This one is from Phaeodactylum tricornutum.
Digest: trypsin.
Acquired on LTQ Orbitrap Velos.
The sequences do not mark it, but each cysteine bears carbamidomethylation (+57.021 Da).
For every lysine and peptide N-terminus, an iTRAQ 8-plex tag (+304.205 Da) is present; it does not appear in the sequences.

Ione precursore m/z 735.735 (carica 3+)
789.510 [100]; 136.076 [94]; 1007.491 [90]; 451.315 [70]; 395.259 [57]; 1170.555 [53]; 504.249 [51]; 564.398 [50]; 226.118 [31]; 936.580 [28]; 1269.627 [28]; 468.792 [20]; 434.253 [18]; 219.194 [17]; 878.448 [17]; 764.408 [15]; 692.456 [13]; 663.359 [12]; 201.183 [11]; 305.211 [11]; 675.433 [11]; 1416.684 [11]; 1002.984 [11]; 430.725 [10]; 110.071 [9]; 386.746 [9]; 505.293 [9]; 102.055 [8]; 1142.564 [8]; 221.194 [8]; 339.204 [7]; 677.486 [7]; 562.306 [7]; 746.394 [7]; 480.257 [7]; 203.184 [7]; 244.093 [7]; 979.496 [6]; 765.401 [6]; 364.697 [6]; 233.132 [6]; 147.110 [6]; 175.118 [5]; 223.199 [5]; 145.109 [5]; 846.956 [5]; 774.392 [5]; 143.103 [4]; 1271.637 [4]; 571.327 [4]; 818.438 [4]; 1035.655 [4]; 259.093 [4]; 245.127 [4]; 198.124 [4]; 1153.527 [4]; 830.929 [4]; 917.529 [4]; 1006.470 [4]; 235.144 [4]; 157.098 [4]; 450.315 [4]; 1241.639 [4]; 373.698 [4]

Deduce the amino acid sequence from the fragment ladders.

The uncharged mass of the precursor at m/z 735.735 (3+) is 2204.183 Da.

y series, reading in from the C-terminus, initial value water plus a proton (19.018):
y1 451.315: +432.297 = K(+304.21)
y2 564.398: +113.083 = L/I
y3 692.456: +128.058 = Q
y4 789.510: +97.054 = P
y5 936.580: +147.070 = F
y6 1035.655: +99.075 = V
The last y ion falls 1169.54 short of MH+, which corresponds to a gap that this step does not resolve

b fragments, read from the N-terminus, starting with one proton (1.007):
b1 434.253: +433.246 = E with the terminal +304.21
b2 505.293: +71.040 = A
b3 562.306: +57.013 = G
b4 663.359: +101.053 = T
b5 764.408: +101.049 = T
b6 878.448: +114.040 = N
b7 1007.491: +129.043 = E
b8 1170.555: +163.064 = Y
b9 1269.627: +99.072 = V
b10 1416.684: +147.057 = F

The sequence assigned to this spectrum is EAGTTNEYVFPQIK, and its computed mass is 2204.194 Da. The mass differences alone cannot distinguish L from I.

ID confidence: 0.99
Fragment annotation: 789.51 = y4, 136.08 = Y immonium, 1007.49 = b7, 451.32 = y1, 395.26 = y4(2+), 1170.56 = b8, 564.40 = y2, 226.12 = PQ internal, 936.58 = y5, 1269.63 = b9, 468.79 = y5(2+), 434.25 = b1, 878.45 = b6, 764.41 = b5, 692.46 = y3, 663.36 = b4, 305.21 = tag ion, 675.43 = y3-NH3, 1416.68 = b10, 386.75 = y4-NH3(2+), 505.29 = b2, 102.06 = E immonium, 1142.56 = a8, 339.20 = PQI internal, 562.31 = b3, 746.39 = b5-H2O, 244.09 = NE internal, 979.50 = a7, 1035.66 = y6, 245.13 = FP internal, 198.12 = PQ-CO internal, 1153.53 = b8-NH3